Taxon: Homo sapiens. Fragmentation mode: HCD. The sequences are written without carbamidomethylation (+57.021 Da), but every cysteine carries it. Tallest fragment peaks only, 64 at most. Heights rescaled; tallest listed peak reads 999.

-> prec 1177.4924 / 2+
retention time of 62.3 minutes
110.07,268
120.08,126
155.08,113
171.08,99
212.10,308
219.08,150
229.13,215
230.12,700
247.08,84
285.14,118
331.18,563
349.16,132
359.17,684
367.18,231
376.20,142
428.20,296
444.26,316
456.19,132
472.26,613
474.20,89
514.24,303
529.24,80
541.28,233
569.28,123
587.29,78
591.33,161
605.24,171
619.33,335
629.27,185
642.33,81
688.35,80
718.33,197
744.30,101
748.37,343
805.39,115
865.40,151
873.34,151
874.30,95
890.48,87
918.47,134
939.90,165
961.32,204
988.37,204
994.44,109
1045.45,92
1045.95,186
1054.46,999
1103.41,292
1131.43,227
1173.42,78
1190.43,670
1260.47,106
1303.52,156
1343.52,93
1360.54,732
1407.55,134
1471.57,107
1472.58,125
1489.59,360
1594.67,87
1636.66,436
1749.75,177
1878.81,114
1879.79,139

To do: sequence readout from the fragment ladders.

The precursor is at m/z 1177.4924, its charge is 2+, and its neutral mass is 2352.970 Da.

y ions: C-terminus first, starting mass water plus a proton (19.018):
y2 230.12: +211.10 = perhaps N + P (order unknown)
y3 367.18: +137.06 = H
y4 514.24: +147.06 = F
y5 629.27: +115.03 = D
y6 744.30: +115.03 = D
y7 873.34: +129.04 = E
y8 988.37: +115.03 = D
y9 1103.41: +115.04 = D
y10 1190.43: +87.02 = S
y11 1303.52: +113.09 = L/I
y12 1360.54: +57.02 = G
y13 1489.59: +129.05 = E
y14 1636.66: +147.07 = F
y15 1749.75: +113.09 = L/I
Step from the last y ion to MH+: 604.23 = an unassigned stretch

We read the b series from the N-terminus, starting from a proton (1.007):
b2 247.08: +246.07 = perhaps D + M (order unknown)
b? 605.24: +358.16 = an unassigned stretch
b? 718.33: +113.09 = L/I
b? 865.40: +147.07 = F
b? 994.44: +129.04 = E

So far the sequence reads {246.07}{358.16}LFEGLSDDEDDFH{211.10}, with masses in place of the unread parts. L is written for L/I.

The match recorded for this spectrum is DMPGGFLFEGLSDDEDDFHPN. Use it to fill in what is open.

- DM: calculated 246.067, observed 246.07
- PGGF: calculated 358.164, observed 358.16
- PN: calculated 211.096, observed 211.10
Peptide mass: 2352.948 Da (calculated).

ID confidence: high, 99%
Assigned peaks:
* 1054.46 = y19^2+
* 1360.54 = y12
* 230.12 = y2
* 359.17 = int PGGF
* 1190.43 = y10
* 472.26 = int PGGFL
* 1636.66 = y14
* 1489.59 = y13
* 619.33 = int PGGFLF
* 212.10 = y2-H2O
* 514.24 = y4
* 1103.41 = y9
* 110.07 = immonium H
* 367.18 = y3
* 988.37 = y8
* 718.33 = b7
* 1045.95 = y19-NH3^2+
* 629.27 = y5
* 1749.75 = y15
* 605.24 = b6
* 939.90 = y16-H2O^2+
* 1303.52 = y11
* 873.34 = y7
* 865.40 = b8
* 219.08 = a2
* 1879.79 = y16-NH3
* 349.16 = y3-H2O
* 120.08 = immonium F
* 1472.58 = y13-H2O isotope
* 285.14 = int FH
* 1878.81 = y16-H2O
* 155.08 = int PG
* 994.44 = b9
* 1471.57 = y13-H2O
* 744.30 = y6
* 1343.52 = y12-NH3
* 1045.45 = y19-H2O^2+
* 247.08 = b2
* 1173.42 = y10-NH3